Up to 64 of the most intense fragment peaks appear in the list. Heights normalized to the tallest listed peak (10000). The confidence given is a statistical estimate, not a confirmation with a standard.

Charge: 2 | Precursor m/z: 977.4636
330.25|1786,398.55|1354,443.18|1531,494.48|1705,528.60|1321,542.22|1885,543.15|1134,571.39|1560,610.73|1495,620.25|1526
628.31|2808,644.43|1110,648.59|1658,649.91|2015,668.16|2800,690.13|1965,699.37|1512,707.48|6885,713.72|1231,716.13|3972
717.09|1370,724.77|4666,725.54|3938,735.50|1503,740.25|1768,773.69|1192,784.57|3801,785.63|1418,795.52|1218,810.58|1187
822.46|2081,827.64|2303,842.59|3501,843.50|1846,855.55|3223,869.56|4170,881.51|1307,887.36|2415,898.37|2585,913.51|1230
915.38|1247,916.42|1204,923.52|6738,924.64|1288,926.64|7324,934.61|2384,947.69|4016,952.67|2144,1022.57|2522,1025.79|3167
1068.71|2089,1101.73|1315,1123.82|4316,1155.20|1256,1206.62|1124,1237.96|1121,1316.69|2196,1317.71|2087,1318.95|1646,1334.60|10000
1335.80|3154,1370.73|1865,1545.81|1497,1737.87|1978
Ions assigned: 1334.60: y12; 707.48: y6; 923.52: y8; 724.77: y13²⁺; 1123.82: y10; 869.56: y16²⁺; 668.16: y12²⁺; 1022.57: y9; 1316.69: y12-H2O; 822.46: y7; 1737.87: y16; 620.25: b6; 699.37: b7-H2O; 1545.81: y14-H2O; 924.64: y8 13C; 915.38: b9-NH3
Putative peptide: [Acetyl]-SSSSDNPNTVTDRGLFSK, probability 0.99
Modifications: acetylation on the N-terminus; Theoretical neutral mass: 1952.9076 Da; Mass error: +2.6 ppm; Share of listed intensity explained: 36%; Bond coverage: 8 of 17; Order not fixed by the main ion series: S1-S2, S3-D5, P7-N8, R13-K18

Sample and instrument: Organisms in this study: Triticum aestivum and [Pennisetum] glaucum subsp. monodii. Conditions of this sample: extract: total protein, SDS-PAGE pre-fractionated, in-gel tryptic digest. Digestion was done with trypsin. Measured on LTQ Orbitrap Elite (CID). Expect fragment mass errors of up to 0.5 m/z.